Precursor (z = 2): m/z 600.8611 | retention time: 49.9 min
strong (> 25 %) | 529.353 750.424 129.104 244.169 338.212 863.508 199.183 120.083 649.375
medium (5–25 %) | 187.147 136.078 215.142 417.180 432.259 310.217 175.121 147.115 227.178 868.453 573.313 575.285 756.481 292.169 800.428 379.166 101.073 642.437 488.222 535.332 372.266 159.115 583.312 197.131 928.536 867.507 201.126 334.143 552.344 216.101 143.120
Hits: {"[Gln->pyro-Glu]-QLILTNYKPK": 0.99}
PTMs: cyclisation to pyroglutamate on the N-terminus
Share of listed intensity explained: 47%
Cleavages seen: 7 of 9
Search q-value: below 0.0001
Stretches of unproven order: Q1-I3
Peak identities: 101.07 immonium Q | 129.10 y(1)-H2O | 136.08 immonium Y | 147.12 y(1) | 197.13 a(2) | 244.17 y(2) | 310.22 a(3) | 338.21 b(3) | 372.27 y(3) | 379.17 internal TNY | 432.26 y(7)^2 | 535.33 y(4) | 552.34 b(5) | 649.38 y(5) | 750.42 y(6) | 863.51 y(7)
Looks chimeric with: KTLEEAQAGDNIGALLR, charge 3, m/z 600.33; its peaks: 175.12 y(1) | 529.35 y(5) | 642.44 y(6) | 756.48 y(7) | 800.43 b(7) | 928.54 y(9)

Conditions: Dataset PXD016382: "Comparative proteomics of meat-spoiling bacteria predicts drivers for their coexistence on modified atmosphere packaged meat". The sample: material: bacterial cells; medium: meat simulation medium; time: exponential growth phase. Proteolytic enzyme: trypsin. Run on Q Exactive HF-X, fragmented with HCD.